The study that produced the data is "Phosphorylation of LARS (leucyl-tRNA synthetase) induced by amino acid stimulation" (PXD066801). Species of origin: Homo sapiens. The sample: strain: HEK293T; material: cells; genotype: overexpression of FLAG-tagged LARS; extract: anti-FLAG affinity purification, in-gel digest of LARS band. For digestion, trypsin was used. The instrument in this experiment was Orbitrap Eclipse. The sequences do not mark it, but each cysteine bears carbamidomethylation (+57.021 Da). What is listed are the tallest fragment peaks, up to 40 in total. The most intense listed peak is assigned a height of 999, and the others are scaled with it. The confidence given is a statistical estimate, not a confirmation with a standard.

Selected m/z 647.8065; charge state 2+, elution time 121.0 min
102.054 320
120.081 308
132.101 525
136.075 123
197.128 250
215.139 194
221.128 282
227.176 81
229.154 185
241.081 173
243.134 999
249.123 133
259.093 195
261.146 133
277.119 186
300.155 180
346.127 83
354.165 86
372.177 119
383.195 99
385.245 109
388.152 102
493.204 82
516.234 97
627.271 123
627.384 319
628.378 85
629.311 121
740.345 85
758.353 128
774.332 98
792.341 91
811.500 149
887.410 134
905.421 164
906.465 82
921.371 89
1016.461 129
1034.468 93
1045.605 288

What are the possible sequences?
LEGLTDEFEEL (high, 99%)

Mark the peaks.
* 132.10 = y_1
* 261.15 = y_2
* 243.13 = b_2
* 300.16 = b_3
* 629.31 = b_6
* 758.35 = b_7
* 905.42 = b_8
* 1034.47 = b_9
* 372.18 = y_3-H2O
* 740.35 = b_7-H2O
* 887.41 = b_8-H2O
* 1016.46 = b_9-H2O
* 215.14 = a_2
* 241.08 = internal-EE-H2O
* 249.12 = internal-EF-CO
* 259.09 = internal-EE
* 277.12 = internal-EF
* 346.13 = internal-TDE
* 102.05 = Imm-E
* 120.08 = Imm-F

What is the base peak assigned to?
m/z 243.134: b_2, the first 2 residues (LE), charge 1+.